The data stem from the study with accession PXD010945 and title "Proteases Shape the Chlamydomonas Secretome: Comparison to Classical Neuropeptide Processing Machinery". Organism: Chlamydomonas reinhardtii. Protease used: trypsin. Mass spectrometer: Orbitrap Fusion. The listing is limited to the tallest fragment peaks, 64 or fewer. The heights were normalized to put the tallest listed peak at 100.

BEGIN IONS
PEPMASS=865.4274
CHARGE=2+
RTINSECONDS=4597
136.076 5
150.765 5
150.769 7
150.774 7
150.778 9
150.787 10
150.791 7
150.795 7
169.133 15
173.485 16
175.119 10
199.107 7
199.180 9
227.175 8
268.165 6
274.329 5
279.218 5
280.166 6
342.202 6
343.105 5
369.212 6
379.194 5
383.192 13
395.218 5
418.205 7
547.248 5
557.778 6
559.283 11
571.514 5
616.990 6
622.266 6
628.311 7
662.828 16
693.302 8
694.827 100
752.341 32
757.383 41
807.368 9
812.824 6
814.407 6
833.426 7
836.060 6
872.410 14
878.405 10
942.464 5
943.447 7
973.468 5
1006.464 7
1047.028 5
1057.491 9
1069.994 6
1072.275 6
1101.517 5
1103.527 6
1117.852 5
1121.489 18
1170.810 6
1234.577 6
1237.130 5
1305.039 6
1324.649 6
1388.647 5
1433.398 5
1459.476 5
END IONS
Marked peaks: 175.12 y1, 418.21 y3, 547.25 y4, 807.37 y6, 878.41 y7, 1006.46 y8, 1121.49 y9, 1234.58 y10, 1388.65 y12, 694.83 y12++, 752.34 y13++, 227.18 b2, 342.20 b3, 814.41 y7-CH4SO, 942.46 y8-CH4SO, 1057.49 y9-CH4SO, 1324.65 y12-CH4SO, 662.83 y12-CH4SO++, 199.18 a2, 833.43 precursor-CH4SO++, 268.17 int PGL, 383.19 int LDPG
First choice: LLDPGLDQAM(+15.99)LEQDR
Confidence: secure, 99%
Chemical formula: C72H120N20O27S
Explained intensity: 48%
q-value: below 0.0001
Taxon: Chlamydomonas reinhardtii
Neutral mass: 1728.840 Da